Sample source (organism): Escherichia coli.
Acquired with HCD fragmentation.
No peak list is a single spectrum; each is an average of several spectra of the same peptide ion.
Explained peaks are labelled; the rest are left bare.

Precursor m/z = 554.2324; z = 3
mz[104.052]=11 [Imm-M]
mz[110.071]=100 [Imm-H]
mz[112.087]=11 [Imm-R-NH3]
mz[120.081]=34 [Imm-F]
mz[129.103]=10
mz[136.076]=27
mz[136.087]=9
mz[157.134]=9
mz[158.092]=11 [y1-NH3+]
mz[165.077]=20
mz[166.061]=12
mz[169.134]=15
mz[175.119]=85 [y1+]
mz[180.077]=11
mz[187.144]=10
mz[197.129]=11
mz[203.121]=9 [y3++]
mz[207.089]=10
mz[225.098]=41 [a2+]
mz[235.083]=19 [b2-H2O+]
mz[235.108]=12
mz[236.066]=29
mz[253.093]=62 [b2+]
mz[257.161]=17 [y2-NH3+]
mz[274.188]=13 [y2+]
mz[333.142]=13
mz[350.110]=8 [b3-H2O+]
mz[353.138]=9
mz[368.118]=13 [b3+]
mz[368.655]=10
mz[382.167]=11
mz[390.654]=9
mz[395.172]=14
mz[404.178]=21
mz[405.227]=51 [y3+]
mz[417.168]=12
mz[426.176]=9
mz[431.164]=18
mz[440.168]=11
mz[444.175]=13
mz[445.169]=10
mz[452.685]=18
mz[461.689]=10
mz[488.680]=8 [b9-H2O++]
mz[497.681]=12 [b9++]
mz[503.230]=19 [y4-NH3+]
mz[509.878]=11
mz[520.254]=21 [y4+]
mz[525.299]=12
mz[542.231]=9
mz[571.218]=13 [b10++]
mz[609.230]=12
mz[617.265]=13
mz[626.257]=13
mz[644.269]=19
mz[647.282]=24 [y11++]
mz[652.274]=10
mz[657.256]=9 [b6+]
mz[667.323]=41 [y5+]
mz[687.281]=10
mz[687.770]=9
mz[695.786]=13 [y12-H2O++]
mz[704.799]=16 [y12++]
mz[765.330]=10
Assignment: DHDFAAIADFDMVR with a potassium ion in place of a proton (+37.956 Da) (unlocalised)
How sure: near certain, 99%
Competing matches: none in contention